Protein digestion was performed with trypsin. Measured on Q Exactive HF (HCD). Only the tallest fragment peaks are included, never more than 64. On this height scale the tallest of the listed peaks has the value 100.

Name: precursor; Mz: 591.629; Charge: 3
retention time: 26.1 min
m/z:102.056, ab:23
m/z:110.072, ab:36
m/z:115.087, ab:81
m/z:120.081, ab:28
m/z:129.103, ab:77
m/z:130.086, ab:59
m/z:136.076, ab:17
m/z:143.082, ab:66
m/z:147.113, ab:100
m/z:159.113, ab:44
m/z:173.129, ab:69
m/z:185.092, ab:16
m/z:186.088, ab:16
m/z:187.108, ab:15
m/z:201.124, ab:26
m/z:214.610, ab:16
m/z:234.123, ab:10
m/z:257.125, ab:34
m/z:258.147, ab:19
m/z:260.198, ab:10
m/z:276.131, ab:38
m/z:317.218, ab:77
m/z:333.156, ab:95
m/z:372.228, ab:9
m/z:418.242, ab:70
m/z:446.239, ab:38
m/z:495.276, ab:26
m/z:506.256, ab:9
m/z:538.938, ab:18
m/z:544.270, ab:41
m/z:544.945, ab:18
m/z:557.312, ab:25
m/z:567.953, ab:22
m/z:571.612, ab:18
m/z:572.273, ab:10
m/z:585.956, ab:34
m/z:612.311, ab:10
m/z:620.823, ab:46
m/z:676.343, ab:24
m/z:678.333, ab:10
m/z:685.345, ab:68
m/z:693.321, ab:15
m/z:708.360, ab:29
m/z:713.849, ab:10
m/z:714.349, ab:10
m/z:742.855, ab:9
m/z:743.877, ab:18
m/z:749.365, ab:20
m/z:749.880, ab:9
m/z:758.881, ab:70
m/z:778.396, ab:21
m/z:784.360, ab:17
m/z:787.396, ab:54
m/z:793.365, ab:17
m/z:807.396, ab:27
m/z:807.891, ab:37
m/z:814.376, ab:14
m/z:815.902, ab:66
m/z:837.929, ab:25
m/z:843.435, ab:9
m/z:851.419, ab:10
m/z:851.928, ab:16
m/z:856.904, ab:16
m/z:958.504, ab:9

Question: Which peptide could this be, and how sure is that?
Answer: AANFENHSGRLGATAEK - firm, 99%

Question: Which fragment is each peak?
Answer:
- 147.113: y(1)
- 495.276: y(10)^2+
- 620.823: y(12)^2+
- 685.345: y(13)^2+
- 758.881: y(14)^2+
- 506.256: y(14)^3+
- 815.902: y(15)^2+
- 544.270: y(15)^3+
- 851.419: y(16)^2+
- 567.953: y(16)^3+
- 143.082: b(2)
- 257.125: b(3)
- 713.849: b(14)^2+
- 749.365: b(15)^2+
- 129.103: y(1)-H2O
- 130.086: y(1)-NH3
- 258.147: y(2)-H2O
- 612.311: y(12)-NH3^2+
- 676.343: y(13)-H2O^2+
- 749.880: y(14)-H2O^2+
- 115.087: a(2)
- 585.956: p-NH3^3+
- 186.088: AN internal
- 333.156: ANF internal
- 102.056: E immonium
- 110.072: H immonium
- 120.081: F immonium
- 714.349: b(14)^2+ iso1
- 851.928: y(16)^2+ iso1